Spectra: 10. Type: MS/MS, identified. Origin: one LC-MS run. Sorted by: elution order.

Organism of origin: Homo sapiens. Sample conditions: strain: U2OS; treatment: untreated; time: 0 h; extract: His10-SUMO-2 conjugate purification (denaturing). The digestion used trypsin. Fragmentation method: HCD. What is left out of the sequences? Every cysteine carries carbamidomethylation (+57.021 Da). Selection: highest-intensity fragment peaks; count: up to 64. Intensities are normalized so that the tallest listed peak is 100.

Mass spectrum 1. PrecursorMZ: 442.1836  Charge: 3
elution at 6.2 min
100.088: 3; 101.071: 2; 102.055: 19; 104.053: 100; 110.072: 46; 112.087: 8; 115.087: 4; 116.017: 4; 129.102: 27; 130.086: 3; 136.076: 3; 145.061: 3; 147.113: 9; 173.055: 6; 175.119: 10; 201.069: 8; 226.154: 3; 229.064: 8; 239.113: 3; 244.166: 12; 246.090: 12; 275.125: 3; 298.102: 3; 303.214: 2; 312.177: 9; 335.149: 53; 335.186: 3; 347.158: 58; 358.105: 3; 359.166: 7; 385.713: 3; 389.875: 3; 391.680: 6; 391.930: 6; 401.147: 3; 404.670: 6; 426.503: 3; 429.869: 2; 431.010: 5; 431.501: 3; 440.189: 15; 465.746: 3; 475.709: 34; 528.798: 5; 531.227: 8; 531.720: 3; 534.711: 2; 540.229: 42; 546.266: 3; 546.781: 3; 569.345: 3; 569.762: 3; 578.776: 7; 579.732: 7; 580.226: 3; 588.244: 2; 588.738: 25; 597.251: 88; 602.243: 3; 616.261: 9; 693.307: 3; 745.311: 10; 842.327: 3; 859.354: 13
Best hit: MNEAADSRDCR
Est. probability: 99%
Alternatives: none close
Assignments:
102.055 imm E
104.053 imm M
112.087 imm R-NH3
175.119 y1
229.064 b2-NH3
246.090 b2
335.149 y2
347.158 y5++
358.105 b3-NH3
359.166 internal DSR
404.670 y6++
440.189 y7++
475.709 y8++
531.227 y9-H2O++
531.720 y9-NH3++
540.229 y9++
588.244 y10-H2O++
588.738 y10-NH3++
597.251 y10++
693.307 y5

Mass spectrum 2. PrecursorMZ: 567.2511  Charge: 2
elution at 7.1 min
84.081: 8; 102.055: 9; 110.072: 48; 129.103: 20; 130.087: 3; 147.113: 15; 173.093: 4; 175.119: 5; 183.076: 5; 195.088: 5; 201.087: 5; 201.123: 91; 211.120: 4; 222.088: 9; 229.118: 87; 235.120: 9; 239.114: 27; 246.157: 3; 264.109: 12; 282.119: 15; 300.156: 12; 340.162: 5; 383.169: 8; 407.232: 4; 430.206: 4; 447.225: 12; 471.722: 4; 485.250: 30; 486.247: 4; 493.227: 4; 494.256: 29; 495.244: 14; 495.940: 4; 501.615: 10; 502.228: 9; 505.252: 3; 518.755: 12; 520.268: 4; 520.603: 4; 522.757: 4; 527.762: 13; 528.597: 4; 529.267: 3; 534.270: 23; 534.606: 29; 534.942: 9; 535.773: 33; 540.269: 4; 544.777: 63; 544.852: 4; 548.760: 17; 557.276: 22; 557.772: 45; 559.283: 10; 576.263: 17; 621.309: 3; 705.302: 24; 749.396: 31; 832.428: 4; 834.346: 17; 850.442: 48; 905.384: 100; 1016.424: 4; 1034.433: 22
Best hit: VEAEEENADK
Est. probability: 99%
Alternatives: none close
Assignments:
84.081 imm K-NH3
102.055 imm E
129.103 y1-H2O
130.087 y1-NH3
147.113 y1
201.123 a2
229.118 b2
300.156 b3
447.225 y4
576.263 y5
705.302 y6
834.346 y7
905.384 y8
1016.424 y9-H2O
1034.433 y9

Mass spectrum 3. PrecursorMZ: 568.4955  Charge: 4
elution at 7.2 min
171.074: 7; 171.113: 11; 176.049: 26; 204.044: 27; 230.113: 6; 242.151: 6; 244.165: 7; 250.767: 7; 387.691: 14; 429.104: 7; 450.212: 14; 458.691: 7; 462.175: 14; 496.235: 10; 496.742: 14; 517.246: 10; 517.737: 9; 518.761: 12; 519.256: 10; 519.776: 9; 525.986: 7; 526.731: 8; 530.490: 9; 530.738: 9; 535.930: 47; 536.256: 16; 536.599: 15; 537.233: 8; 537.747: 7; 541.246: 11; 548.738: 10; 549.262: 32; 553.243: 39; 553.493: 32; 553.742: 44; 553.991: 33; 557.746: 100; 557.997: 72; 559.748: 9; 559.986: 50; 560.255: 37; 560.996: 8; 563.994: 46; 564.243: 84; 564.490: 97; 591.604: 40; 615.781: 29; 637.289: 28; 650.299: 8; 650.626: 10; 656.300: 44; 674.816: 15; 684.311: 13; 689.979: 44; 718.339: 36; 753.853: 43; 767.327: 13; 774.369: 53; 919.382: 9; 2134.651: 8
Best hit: (+43.01)-CTGHSAEHTQCGKPQESTGR
Est. probability: 90%
Alternatives: none close
Assignments:
176.049 a1
204.044 b1
387.691 y7++
450.212 y12+++
462.175 b8++
517.737 y19++++
549.262 y5
560.255 y10++
563.994 prec-H2O++++
564.243 prec-NH3++++
564.490 prec-NH3++++ M+1
591.604 y16+++
615.781 y11-NH3++
637.289 y17+++
656.300 y18+++
674.816 y12++
689.979 y19+++
774.369 y7

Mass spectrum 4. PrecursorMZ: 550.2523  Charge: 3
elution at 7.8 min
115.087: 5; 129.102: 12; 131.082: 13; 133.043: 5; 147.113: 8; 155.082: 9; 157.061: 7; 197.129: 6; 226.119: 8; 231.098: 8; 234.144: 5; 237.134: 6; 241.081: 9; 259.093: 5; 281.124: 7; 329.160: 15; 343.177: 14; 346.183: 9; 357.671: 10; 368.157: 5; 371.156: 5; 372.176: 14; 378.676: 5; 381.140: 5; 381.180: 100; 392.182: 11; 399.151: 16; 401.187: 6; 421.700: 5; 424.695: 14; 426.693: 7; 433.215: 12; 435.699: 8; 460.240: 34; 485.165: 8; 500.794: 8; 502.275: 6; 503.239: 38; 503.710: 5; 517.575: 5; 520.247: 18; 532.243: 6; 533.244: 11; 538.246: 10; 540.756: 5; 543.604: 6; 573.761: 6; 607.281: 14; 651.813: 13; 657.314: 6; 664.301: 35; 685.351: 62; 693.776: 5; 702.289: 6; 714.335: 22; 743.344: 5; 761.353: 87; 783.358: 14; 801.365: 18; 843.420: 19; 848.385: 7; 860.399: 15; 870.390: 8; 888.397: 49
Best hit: RSVCPGGSSPGSSSGGGR
Est. probability: 99%
Alternatives: none close
Assignments:
133.043 imm C(cam)
155.082 internal PG
329.160 b6++
346.183 y4
357.671 b7++
372.176 y9-H2O++
381.180 y9++
392.182 b8-H2O++
401.187 b8++
424.695 y10++
433.215 y5
435.699 b9-H2O++
503.239 b4
520.247 y6
573.761 y14++
607.281 y7
657.314 b6
664.301 y8
714.335 b7
743.344 y9-H2O
761.353 y9
783.358 b8-H2O
801.365 b8
848.385 y10
860.399 a9
870.390 b9-H2O
888.397 b9

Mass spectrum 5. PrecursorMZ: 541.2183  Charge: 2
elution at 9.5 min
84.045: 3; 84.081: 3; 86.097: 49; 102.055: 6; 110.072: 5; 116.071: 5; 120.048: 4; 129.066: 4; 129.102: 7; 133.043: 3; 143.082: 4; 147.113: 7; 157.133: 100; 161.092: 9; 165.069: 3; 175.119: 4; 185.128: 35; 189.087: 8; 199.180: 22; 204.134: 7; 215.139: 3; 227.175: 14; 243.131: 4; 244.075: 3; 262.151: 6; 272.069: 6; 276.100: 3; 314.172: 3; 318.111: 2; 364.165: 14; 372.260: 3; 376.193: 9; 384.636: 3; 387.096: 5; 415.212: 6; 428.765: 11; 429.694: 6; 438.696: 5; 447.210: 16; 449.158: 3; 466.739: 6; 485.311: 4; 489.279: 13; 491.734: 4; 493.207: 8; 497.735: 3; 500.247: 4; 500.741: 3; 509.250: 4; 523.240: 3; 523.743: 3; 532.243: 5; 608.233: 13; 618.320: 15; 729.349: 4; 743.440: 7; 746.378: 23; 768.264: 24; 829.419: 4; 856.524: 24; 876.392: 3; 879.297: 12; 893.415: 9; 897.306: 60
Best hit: AIECDECGK
Est. probability: 99%
Alternatives: none close
Assignments:
84.045 imm E-H2O
84.081 imm K-NH3
86.097 imm L/I
102.055 imm E
129.102 y1-H2O
133.043 imm C(cam)
147.113 y1
157.133 a2
185.128 b2
204.134 y2
215.139 internal IE-CO
243.131 internal IE
314.172 b3
364.165 y3
384.636 y6++
449.158 y7++
493.207 y4
608.233 y5
768.264 y6
879.297 y7-H2O
897.306 y7

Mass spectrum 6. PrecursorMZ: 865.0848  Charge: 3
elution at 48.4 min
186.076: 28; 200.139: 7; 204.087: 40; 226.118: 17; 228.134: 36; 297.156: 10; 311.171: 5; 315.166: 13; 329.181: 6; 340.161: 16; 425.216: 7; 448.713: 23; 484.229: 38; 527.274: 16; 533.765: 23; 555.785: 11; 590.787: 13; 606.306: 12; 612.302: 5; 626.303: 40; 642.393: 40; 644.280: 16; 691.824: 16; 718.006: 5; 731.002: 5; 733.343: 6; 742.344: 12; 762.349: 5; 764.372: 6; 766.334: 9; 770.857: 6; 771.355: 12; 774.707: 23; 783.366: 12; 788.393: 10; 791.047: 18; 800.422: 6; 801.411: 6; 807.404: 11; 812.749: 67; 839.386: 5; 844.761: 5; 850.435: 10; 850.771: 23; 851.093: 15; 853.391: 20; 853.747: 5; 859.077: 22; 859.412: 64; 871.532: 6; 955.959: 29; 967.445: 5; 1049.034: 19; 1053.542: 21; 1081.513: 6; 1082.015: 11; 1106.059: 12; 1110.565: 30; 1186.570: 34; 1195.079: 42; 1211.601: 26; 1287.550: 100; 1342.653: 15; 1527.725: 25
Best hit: (+43.01)-RNISMHNAVGGAMTGPGTHQLSSAR
Est. probability: 90%
Alternatives: none close
Assignments:
228.134 internal AVG
297.156 internal NIS-H2O
311.171 internal QLS-H2O
315.166 internal NIS
329.181 internal QLS
448.713 b7++
484.229 b8++
527.274 y10++
533.765 b9++
555.785 y11++
590.787 b11++
606.306 y12++
626.303 b12++
691.824 b13++
733.343 b14-H2O++
742.344 b14++
762.349 b15-NH3++
764.372 y16++
770.857 b15++
839.386 b17-NH3++
859.077 prec-H2O+++
859.412 prec-NH3+++
967.445 b8
1053.542 y10
1110.565 y11
1211.601 y12
1342.653 y13
1527.725 y16

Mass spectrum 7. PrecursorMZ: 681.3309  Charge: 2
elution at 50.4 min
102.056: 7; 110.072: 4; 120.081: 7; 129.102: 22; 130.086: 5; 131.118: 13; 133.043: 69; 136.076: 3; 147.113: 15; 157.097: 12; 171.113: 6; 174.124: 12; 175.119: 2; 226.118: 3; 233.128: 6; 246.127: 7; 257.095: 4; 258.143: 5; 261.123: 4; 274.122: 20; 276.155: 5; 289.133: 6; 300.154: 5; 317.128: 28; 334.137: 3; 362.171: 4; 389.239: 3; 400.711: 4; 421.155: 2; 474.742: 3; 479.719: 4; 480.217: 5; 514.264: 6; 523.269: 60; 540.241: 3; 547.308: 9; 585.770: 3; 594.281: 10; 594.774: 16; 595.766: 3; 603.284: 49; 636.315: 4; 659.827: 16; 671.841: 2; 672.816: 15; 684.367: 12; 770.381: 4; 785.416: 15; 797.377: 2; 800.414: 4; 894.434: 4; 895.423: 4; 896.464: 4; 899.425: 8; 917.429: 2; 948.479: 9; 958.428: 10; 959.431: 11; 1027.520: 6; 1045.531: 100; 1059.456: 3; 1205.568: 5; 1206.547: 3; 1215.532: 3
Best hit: (+43.01)-LCPYTHGTLEK
Est. probability: 99%
Alternatives: none close
Assignments:
102.056 imm E
110.072 imm H
129.102 a1
130.086 y1-NH3
133.043 imm C(cam)
136.076 imm Y
147.113 y1
157.097 b1
233.128 internal PY-CO
258.143 y2-H2O
261.123 internal PY
276.155 y2
289.133 a2
317.128 b2
362.171 internal PYT
389.239 y3
421.155 internal CPY
474.742 y8++
514.264 y9-H2O++
523.269 y9++
547.308 y5
594.281 y10-H2O++
594.774 y10-NH3++
603.284 y10++
672.816 prec-NH3++
684.367 y6
785.416 y7
948.479 y8
1027.520 y9-H2O
1045.531 y9
1205.568 y10

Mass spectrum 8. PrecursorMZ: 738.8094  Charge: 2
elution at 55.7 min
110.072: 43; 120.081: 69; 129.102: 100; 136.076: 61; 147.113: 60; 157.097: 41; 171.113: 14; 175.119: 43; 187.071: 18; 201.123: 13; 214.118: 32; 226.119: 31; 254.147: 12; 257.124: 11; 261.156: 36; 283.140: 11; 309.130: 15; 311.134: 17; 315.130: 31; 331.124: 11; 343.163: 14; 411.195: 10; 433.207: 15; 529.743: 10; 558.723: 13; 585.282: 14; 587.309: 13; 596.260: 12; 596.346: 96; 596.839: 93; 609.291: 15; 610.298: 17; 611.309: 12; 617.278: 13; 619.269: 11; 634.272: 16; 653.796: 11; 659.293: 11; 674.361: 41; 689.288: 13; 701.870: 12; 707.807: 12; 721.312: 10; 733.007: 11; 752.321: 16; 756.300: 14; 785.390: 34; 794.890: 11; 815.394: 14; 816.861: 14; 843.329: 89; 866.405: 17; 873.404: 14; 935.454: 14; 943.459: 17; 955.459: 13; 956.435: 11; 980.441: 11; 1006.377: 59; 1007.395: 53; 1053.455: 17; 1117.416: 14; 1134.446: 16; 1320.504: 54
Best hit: (+43.01)-LGEQYSCYGDGGK
Est. probability: 99%
Alternatives: none close
Assignments:
129.102 a1
136.076 imm Y
147.113 y1
157.097 b1
214.118 b2
261.156 y3
315.130 internal GEQ
343.163 b3
433.207 y5
558.723 y10-H2O++
596.260 y6
634.272 b5
721.312 b6
756.300 y7
843.329 y8
1006.377 y9
1117.416 y10-NH3
1134.446 y10
1320.504 y12

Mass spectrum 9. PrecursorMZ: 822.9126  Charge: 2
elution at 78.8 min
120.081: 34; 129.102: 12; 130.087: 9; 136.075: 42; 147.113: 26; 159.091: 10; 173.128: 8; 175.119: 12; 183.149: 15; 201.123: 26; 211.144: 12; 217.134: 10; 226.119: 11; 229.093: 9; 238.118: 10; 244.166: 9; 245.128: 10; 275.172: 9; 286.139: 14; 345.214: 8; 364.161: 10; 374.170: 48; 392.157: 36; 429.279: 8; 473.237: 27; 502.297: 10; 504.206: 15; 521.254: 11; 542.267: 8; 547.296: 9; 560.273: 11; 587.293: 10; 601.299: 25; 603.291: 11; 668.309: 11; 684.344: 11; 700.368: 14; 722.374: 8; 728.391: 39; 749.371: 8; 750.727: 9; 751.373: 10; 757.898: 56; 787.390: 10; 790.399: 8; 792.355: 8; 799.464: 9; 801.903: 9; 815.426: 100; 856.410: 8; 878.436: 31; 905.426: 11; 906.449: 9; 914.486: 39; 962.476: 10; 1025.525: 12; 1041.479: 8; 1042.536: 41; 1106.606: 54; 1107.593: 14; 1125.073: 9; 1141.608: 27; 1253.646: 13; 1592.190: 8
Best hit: (+43.01)-SPFEVQVSPEAGVQK
Est. probability: 99%
Alternatives: none close
Assignments:
120.081 imm F
129.102 y1-H2O
130.087 y1-NH3
147.113 y1
275.172 y2
374.170 internal PFE
473.237 internal PFEV
502.297 y5
504.206 b4
601.299 internal PFEVQ
700.368 y13-H2O++
728.391 y7
749.371 y14-NH3++
757.898 y14++
815.426 y8
914.486 y9
1025.525 y10-NH3
1042.536 y10
1141.608 y11
1253.646 y12-NH3

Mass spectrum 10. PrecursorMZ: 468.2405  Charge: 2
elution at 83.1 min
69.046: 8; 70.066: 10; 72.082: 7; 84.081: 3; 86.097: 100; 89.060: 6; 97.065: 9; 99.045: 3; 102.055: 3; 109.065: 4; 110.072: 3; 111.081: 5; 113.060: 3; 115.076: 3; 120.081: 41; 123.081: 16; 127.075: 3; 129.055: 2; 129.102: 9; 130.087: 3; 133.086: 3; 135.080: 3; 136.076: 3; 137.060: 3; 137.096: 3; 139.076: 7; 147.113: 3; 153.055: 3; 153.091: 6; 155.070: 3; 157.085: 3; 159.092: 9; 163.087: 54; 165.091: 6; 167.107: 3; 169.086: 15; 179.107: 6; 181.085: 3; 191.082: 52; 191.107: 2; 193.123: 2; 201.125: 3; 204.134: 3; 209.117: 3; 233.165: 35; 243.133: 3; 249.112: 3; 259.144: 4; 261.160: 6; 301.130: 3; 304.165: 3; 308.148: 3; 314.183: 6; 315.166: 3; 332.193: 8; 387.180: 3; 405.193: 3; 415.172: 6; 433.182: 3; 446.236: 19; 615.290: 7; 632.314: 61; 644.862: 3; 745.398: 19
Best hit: (+43.01)-FIWNQGK
Est. probability: 99%
Alternatives: none close
Assignments:
84.081 imm K-NH3
86.097 imm L/I
120.081 imm F
129.102 y1-H2O
130.087 y1-NH3
147.113 y1
159.092 imm W
163.087 a1
191.082 b1
204.134 y2
301.130 internal WN
304.165 b2
308.148 y5-NH3++
314.183 y3-H2O
315.166 y3-NH3
332.193 y3
446.236 y4
615.290 y5-NH3
632.314 y5
745.398 y6